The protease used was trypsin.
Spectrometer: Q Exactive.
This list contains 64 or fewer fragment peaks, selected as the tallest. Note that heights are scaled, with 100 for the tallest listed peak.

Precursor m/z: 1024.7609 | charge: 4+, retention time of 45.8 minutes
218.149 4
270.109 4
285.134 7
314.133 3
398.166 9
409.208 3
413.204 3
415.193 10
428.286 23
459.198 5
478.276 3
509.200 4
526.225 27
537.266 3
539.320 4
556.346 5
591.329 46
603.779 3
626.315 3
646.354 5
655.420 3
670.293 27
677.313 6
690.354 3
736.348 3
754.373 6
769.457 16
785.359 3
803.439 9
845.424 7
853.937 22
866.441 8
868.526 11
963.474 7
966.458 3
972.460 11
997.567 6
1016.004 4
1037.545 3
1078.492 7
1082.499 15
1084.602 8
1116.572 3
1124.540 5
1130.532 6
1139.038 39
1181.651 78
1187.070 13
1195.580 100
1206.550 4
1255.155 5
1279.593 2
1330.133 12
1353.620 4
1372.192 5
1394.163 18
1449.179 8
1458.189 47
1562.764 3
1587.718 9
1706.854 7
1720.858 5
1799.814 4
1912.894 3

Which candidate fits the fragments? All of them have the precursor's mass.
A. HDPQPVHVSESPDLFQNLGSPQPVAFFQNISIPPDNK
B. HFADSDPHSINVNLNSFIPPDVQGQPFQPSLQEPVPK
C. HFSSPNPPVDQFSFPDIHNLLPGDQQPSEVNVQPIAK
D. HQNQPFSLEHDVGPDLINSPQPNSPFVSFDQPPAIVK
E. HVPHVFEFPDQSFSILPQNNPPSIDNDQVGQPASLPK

HFSSPNPPVDQFSFPDIHNLLPGDQQPSEVNVQPIAK, choice C. Ion types: b and y; matched: 0 for A, 1 for B, 32 for C, 0 for D and 0 for E.

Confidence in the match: confident, 99%
Interpreted peaks: 218.149: y2; 270.109: internal-PGD; 285.134: b2; 314.133: internal-PSE; 398.166: internal-PGDQ; 409.208: internal-PPVD; 413.204: internal-PSEV; 428.286: y4; 459.198: b4; 478.276: internal-IHNL; 526.225: internal-PGDQQ; 537.266: internal-PPVDQ; 539.320: y5-NH3; 556.346: y5; 591.329: y11²⁺; 603.779: b11²⁺; 626.315: internal-PSEVNV; 646.354: y12-H2O²⁺; 670.293: b6; 677.313: b12²⁺; 690.354: internal-PDIHNL; 769.457: y7; 785.359: b14-H2O²⁺; 845.424: y16-NH3²⁺; 853.937: y16²⁺; 868.526: y8; 963.474: b9; 972.460: b26³⁺; 997.567: y9; 1078.492: b10; 1082.499: b19²⁺; 1084.602: y10; 1130.532: b20-NH3²⁺; 1139.038: b20²⁺; 1181.651: y11; 1187.070: b21-NH3²⁺; 1195.580: b21²⁺; 1206.550: b11; 1255.155: y23²⁺; 1330.133: b24²⁺; 1353.620: b12; 1372.192: y25²⁺; 1394.163: b25²⁺; 1449.179: b26-H2O²⁺; 1458.189: b26²⁺; 1587.718: b14; 1706.854: y16; 1799.814: b16; 1912.894: b17